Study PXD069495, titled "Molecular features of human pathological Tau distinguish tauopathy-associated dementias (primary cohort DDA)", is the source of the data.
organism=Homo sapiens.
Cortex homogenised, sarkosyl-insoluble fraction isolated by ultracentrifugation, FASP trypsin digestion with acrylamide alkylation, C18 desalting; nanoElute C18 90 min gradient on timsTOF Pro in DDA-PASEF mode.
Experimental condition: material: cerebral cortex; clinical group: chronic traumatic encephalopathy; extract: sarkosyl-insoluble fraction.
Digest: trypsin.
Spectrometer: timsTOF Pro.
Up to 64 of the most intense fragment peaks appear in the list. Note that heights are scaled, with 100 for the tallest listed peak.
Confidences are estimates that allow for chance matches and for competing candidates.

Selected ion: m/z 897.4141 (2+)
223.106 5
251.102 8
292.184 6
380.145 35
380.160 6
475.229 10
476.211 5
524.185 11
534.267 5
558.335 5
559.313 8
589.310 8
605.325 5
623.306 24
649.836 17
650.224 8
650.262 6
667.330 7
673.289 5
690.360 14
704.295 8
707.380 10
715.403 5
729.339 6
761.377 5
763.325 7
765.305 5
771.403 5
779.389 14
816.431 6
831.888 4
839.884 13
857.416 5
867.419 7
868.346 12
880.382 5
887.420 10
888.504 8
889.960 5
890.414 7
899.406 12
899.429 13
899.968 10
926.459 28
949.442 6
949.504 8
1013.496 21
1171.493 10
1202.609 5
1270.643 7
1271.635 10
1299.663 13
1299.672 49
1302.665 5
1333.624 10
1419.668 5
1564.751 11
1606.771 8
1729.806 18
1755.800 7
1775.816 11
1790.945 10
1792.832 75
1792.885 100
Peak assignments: 623.306: y5, 779.389: y7 +GV, 926.459: y8 +F, 1013.496: y9 +S, 1270.643: y12 +GSL, 1564.751: y14 +FM(+15.99), 524.185: b4, 868.346: b8, 1171.493: b11 +FGV, 761.377: y7-H2O, 831.888: y15-NH3²⁺, 650.224: b6-H2O, 1271.635: y12 isotope
Top candidate: NDFM(+15.99)GSLSFGVSELM(+15.99)K
ID confidence: 90%
Modified residues: oxidation on M4 and oxidation on M15
Molecular formula: C77H120N18O27S2
Precursor error: +6.9 ppm
Explained intensity: 21%
Bonds covered: 6 of 15
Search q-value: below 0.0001
Species: Homo sapiens
Neutral mass: 1792.814 Da